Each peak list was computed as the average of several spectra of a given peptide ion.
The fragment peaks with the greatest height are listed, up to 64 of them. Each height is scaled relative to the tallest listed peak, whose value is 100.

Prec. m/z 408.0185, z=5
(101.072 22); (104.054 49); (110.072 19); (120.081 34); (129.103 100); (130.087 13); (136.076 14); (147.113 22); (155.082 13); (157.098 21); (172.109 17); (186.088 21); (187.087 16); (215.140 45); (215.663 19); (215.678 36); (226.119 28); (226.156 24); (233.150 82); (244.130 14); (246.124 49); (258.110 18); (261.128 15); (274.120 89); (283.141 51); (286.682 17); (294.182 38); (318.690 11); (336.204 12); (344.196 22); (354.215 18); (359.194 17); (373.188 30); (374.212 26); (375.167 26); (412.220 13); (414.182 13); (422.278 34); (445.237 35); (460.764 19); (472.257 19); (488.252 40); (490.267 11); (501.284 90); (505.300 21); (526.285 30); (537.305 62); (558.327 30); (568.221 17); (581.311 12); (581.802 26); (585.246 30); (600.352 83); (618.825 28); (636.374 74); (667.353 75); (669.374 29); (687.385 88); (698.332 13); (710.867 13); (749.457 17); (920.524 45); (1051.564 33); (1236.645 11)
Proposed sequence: KPQFVSP[Oxidation]GQMGNIVDKFK
Confidence in the match: fair
Could also be: KPQFVSPGQM[Oxidation]GNIVDKFK [speculative]
Too few site-determining ions to place the modification firmly.
Ion assignments, assuming the first: y1-H2O 129.10, b4 501.28, b6 687.39, b5 600.35, y5 636.37, y4 537.31, M immonium 104.05, y8 920.52, y2 294.18, F immonium 120.08, y3 422.28, y9 1051.56, int PQF 373.19, y9^2+ 526.29, b6-H2O 669.37, y11^2+ 618.83, int PQ 226.12, y10-NH3^2+ 581.80, b2 226.16, b6^2+ 344.20, Q immonium 101.07, y1 147.11, int GQ 186.09, int PQFV 472.26, y8^2+ 460.76, int SP[Oxidation]G 258.11, b3 354.22, y6 749.46, int DK 244.13, y1-NH3 130.09, y10-H2O^2+ 581.31, b3-H2O 336.20, y11 1236.65, int VDKF 490.27, y5^2+ 318.69

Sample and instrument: Taxonomy: Escherichia coli. Precursor fragmentation: HCD.